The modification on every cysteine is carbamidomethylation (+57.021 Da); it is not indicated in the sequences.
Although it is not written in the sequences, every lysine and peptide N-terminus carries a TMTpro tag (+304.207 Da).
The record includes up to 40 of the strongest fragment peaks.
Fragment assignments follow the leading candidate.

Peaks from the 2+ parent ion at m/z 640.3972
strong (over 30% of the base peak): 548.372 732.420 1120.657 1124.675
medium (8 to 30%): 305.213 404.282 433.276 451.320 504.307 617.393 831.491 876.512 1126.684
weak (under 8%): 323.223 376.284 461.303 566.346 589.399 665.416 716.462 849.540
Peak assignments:
305.213: whole tag
376.284: a1
404.282: b1
451.320: y1
461.303: b2
548.372: y2
589.399: a4
617.393: b4
732.420: b5
876.512: y6
Top hit: VGGVDPK
Confidence: 0.99
Modifications: only the fixed ones
Error: +0.4 ppm
Bonds covered: 5 of 6
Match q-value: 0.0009
Protein's organism: Homo sapiens
Neutral mass: 1278.780 Da
Order not fixed by the main ion series: G3-V4

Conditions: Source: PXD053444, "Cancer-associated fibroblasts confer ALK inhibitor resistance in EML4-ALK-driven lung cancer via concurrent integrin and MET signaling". This one is from Homo sapiens. Sample conditions: run type: fraction series; extract: whole proteome (no phospho-enrichment); tmt channels: vehicle (DMSO) or ALK inhibitor (AL1), monoculture or coculture with fibroblasts, 4 replicates each; fraction: 15. Enzyme used for proteolysis: trypsin. Mass spectrometer: Q Exactive.